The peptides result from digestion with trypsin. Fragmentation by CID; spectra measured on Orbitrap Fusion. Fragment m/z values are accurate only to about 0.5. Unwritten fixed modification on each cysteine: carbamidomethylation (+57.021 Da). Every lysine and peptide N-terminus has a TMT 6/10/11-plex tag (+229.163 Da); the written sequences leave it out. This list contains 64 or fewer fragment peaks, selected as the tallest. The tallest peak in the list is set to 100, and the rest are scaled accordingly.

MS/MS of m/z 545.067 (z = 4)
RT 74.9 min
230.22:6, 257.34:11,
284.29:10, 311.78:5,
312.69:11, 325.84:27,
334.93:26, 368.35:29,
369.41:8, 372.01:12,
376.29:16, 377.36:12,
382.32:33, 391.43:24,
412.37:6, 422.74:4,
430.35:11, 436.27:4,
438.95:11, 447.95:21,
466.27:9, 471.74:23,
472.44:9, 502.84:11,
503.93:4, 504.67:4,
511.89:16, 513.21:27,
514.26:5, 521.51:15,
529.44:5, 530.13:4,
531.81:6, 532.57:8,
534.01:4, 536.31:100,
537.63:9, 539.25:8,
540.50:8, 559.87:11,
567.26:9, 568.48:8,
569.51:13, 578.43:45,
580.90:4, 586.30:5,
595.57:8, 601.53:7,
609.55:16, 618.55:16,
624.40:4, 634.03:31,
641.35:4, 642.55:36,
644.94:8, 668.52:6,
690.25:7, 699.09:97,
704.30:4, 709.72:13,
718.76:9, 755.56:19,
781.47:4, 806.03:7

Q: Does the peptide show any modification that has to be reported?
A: No, none.

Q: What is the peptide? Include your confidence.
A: TVHTILQNVAETQHK
Certainty: high, 99%
Not ruled out: none

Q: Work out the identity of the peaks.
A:
- y1, 376.29
- y2, 513.21
- y2 2+, 257.34
- y3, 641.35
- y4 2+, 372.01
- y6 2+, 471.74
- y7 2+, 521.51
- y8 2+, 578.43
- y9 2+, 642.55
- y10 2+, 699.09
- y11 2+, 755.56
- y12 2+, 806.03
- b2, 430.35
- b3, 567.26
- b3 2+, 284.29
- b4, 668.52
- b4 2+, 334.93
- b5, 781.47
- b5 2+, 391.43
- b6 2+, 447.95
- b7 2+, 511.89
- b9 2+, 618.55
- b11 2+, 718.76
- y3-NH3, 624.40
- b2-H2O, 412.37
- b7-H2O 2+, 502.84
- b8-H2O 2+, 559.87
- b9-H2O 2+, 609.55
- b10-H2O 2+, 644.94
- y2 13C, 514.26

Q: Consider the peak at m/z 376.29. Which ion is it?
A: Assignment for m/z 376.29: y1, i.e. the last residue (K), charge 1+.

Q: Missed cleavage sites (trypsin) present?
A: No missed sites.

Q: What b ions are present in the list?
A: b2, b3, b4, b5, b6, b7, b9 and b11.